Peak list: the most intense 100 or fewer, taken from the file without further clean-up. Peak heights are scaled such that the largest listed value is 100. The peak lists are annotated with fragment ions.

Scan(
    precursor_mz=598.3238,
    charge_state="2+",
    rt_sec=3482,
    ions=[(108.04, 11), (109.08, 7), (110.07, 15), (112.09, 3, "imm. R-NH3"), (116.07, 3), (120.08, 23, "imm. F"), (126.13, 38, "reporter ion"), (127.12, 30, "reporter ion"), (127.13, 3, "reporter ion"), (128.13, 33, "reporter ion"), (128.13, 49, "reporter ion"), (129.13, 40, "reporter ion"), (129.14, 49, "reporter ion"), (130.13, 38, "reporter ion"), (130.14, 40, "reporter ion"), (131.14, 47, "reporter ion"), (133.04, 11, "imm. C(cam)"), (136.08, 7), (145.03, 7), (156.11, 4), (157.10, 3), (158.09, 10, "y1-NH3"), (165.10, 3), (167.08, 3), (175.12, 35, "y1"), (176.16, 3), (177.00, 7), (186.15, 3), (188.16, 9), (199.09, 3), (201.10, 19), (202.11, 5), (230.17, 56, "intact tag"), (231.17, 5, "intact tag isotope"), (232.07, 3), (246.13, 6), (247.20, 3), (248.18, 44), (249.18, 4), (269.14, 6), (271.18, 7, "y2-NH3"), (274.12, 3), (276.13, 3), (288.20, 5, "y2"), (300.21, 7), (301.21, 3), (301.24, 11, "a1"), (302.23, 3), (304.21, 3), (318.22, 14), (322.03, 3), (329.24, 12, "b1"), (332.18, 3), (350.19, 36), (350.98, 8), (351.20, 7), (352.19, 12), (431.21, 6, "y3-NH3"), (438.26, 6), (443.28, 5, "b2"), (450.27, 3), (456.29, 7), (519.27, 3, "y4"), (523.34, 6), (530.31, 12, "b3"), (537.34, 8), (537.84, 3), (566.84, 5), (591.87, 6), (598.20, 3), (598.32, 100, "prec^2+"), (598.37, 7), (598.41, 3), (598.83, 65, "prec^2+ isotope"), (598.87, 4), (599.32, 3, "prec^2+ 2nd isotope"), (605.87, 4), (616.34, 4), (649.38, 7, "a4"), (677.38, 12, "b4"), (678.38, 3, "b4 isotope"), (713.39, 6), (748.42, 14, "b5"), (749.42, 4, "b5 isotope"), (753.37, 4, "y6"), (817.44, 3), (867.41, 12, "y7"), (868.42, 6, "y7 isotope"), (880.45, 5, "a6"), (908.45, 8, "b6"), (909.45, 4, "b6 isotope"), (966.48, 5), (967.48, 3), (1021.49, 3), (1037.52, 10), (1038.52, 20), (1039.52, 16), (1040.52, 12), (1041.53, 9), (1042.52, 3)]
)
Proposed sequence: [+229.1629]-VNSFAC[+57.0215]LR (0.99)
Formula: C49[13C]4H87N14[15N]O14S | Explained intensity: 65% | Bonds covered: 7 of 7 | Protein: Monofunctional C1-tetrahydrofolate synthase, mitochondrial (Mthfd1l, Q3V3R1) | Protein positions: 445-452

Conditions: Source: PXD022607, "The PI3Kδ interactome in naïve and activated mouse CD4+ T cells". The sample was obtained from Mus musculus. Experimental condition: material: CD4+ T cell blasts; extract: streptavidin affinity purification; mixed: p110δ-AviTag vs control pull-down, unstimulated vs TCR-stimulated. Proteins were digested with trypsin. Acquisition: HCD on Q Exactive Plus.